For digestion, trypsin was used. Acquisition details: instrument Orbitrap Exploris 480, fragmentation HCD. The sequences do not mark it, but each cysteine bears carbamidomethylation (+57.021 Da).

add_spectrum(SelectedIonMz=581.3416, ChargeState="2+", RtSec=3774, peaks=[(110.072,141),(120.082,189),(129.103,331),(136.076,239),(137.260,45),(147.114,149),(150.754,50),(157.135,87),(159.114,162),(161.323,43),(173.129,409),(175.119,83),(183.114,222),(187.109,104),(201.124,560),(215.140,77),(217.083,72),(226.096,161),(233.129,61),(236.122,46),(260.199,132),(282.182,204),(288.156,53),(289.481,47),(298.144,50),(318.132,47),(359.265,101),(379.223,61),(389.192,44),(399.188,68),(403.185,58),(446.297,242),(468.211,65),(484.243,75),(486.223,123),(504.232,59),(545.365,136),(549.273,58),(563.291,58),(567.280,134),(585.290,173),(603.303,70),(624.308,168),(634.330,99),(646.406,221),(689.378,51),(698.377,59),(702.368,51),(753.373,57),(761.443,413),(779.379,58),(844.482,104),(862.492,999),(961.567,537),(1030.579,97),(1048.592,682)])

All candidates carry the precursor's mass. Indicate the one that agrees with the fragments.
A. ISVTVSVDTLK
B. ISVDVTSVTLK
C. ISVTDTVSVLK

C, sequence ISVTDTVSVLK.

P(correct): 99%
Ion assignments: 147.114 = y1 +K; 260.199 = y2 +L; 359.265 = y3 +V; 446.297 = y4 +S; 545.365 = y5 +V; 646.406 = y6 +T; 761.443 = y7 +D; 862.492 = y8 +T; 961.567 = y9 +V; 1048.592 = y10 +S; 201.124 = b2 +IS; 129.103 = y1-H2O; 844.482 = y8-H2O; 1030.579 = y10-H2O; 183.114 = b2-H2O; 282.182 = b3-H2O; 698.377 = b7-H2O; 173.129 = a2; 159.114 = int. SV-CO; 187.109 = int. SV; 217.083 = int. TD; 288.156 = int. SVT; 318.132 = int. TDT; 403.185 = int. SVTD